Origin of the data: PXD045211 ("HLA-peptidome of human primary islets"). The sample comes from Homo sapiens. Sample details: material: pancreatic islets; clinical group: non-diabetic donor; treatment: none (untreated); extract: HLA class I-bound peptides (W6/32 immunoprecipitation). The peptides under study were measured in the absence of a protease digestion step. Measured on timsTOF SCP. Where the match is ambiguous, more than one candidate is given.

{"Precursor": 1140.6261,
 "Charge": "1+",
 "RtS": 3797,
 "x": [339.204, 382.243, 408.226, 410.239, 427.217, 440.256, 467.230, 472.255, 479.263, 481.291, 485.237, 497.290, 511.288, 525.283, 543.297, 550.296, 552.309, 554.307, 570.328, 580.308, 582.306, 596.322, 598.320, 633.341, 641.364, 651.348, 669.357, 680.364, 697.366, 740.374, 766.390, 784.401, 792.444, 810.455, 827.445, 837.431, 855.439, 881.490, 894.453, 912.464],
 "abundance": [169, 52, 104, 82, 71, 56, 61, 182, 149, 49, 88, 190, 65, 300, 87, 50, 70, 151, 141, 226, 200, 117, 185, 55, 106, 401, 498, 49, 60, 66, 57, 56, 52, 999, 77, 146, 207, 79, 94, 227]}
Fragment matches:
  339.204 internal APGL
  467.230 b6-H2O
  472.255 y4
  485.237 b6
  525.283 internal PGLAW
  543.297 y5
  570.328 a7
  580.308 b7-H2O
  582.306 internal PGLAWG
  598.320 b7
  641.364 a8
  651.348 b8-H2O
  669.357 b8
  810.455 y8
  827.445 a9
  837.431 b9-H2O
  855.439 b9
  881.490 y9
  894.453 b10-H2O
  912.464 b10
Candidate peptides:
1. ATSAPGLAWGPL (prob. 99%)
Elemental formula: C53H81N13O15 | Error: +18.7 ppm | Bonds covered: 7 of 11 | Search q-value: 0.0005 | Protein: Tumor necrosis factor receptor superfamily member 3 (LTBR, P36941) | Residues: 6-17 | Species: Homo sapiens | Stretches of unproven order: A1-S3, P5-G6, P11-L12